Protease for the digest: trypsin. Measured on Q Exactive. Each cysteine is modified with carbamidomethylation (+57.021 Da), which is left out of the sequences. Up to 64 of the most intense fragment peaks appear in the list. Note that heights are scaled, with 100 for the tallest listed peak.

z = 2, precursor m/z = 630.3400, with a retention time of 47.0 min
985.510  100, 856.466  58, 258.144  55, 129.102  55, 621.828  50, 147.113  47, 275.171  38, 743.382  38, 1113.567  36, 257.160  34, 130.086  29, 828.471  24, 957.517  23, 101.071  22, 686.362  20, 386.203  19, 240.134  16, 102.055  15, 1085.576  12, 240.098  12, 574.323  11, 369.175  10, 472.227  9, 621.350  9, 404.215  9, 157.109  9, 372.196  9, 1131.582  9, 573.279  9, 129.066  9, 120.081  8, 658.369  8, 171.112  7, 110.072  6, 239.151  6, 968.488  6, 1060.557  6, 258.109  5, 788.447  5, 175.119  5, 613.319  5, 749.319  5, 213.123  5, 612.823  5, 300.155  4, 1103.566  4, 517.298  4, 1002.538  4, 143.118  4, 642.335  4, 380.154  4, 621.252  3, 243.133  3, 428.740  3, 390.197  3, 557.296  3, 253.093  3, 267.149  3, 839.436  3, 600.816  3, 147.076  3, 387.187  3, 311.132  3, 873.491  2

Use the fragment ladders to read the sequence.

The 2+ precursor ion, m/z 630.3400, has neutral mass 1258.665 Da.

The y-ion series, read from the C-terminus, with a start of 19.018 (water plus a proton):
y1 147.113: +128.095 = K
y2 275.171: +128.058 = Q
y3 404.215: +129.044 = E
y4 517.298: +113.083 = L/I
y5 574.323: +57.025 = G
y7 788.447: +214.124 = a gap that fits L/I + T (order open)
y9 1103.566: +315.119 = a gap that fits E + W (order open)
What remains between the final y ion and the whole peptide (MH+)? 156.11 = R

b ladder (N-terminus first), start = proton (1.007):
b? 472.227: +471.220 = a gap that this step does not resolve
b? 573.279: +101.052 = T
b? 686.362: +113.083 = L/I
b? 743.382: +57.020 = G
b? 856.466: +113.084 = L/I
b? 985.510: +129.044 = E
b? 1113.567: +128.057 = Q
Step from the final b ion to the whole peptide (MH+ - H2O): 128.10 = K

Sequence with mass gaps: R<gap 315.119>TLGLEQK. Mass does not tell L from I, so L stands for either.

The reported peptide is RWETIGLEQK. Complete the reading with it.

315.119 = WE (calculated 315.122)
Its calculated mass is 1258.667 Da, and the precursor gives 1258.665.

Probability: 0.99
Matched peaks: 147.11: y1, 275.17: y2, 404.22: y3, 517.30: y4, 574.32: y5, 788.45: y7, 1103.57: y9, 472.23: b3, 573.28: b4, 686.36: b5, 743.38: b6, 372.20: b6^2+, 856.47: b7, 428.74: b7^2+, 985.51: b8, 1113.57: b9, 129.10: y1-H2O, 130.09: y1-NH3, 257.16: y2-H2O, 258.14: y2-NH3, 386.20: y3-H2O, 387.19: y3-NH3, 839.44: b7-NH3, 968.49: b8-NH3, 658.37: a5, 828.47: a7, 957.52: a8, 1085.58: a9, 621.83: precursor-NH3^2+, 143.12: int. IG-CO, 171.11: int. IG, 240.10: int. EQ-H2O, 243.13: int. LE, 258.11: int. EQ, 300.16: int. GLE, 101.07: imm Q, 102.06: imm E